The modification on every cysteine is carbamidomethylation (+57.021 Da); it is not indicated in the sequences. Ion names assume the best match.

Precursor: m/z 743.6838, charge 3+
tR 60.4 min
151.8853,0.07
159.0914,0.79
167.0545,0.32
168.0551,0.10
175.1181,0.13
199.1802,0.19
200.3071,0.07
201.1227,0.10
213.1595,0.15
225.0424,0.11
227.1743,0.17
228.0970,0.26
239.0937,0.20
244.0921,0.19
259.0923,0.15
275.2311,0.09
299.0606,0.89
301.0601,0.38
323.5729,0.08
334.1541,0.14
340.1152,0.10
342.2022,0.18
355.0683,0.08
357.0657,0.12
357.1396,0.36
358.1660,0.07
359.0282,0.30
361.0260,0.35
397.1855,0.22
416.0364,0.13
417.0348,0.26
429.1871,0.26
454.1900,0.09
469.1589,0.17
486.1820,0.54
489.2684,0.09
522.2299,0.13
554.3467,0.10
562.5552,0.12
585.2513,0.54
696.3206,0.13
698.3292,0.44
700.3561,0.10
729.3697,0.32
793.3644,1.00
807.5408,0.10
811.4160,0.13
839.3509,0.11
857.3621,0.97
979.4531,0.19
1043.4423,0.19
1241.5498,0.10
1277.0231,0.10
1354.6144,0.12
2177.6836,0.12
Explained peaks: 793.3644 -> y7-CH4SO, 857.3621 -> y7, 159.0914 -> W immonium, 585.2513 -> b5, 486.1820 -> b4, 698.3292 -> b6, 357.1396 -> b3, 228.0970 -> b2, 429.1871 -> y7++, 397.1855 -> y7-CH4SO++, 1043.4423 -> y8, 342.2022 -> EVI internal, 469.1589 -> b4-NH3, 811.4160 -> b7, 175.1181 -> y1, 522.2299 -> y8++, 1354.6144 -> y11-CH4SO, 839.3509 -> y7-H2O, 340.1152 -> b3-NH3, 489.2684 -> LLDF internal
Putative IDs:
  [Acetyl]-ANEEVILLDFWPSM[Oxidation]FGM[Oxidation]R (confident, 99%)
Share of listed intensity explained: 52%
Cleavages seen: 9 of 17
Neutral mass: 2228.030 Da
Stretches of unproven order: A1-N2, L8-F10, P12-M17

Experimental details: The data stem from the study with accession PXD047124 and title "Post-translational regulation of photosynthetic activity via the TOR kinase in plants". The biological source of the sample is Nicotiana benthamiana. Sample conditions: material: leaf; treatment: biotin labelling; time: 2 h; extract: streptavidin enrichment of biotinylated proteins. Enzymatic digestion was performed using trypsin. The spectra come from Q Exactive, and fragmentation was by HCD.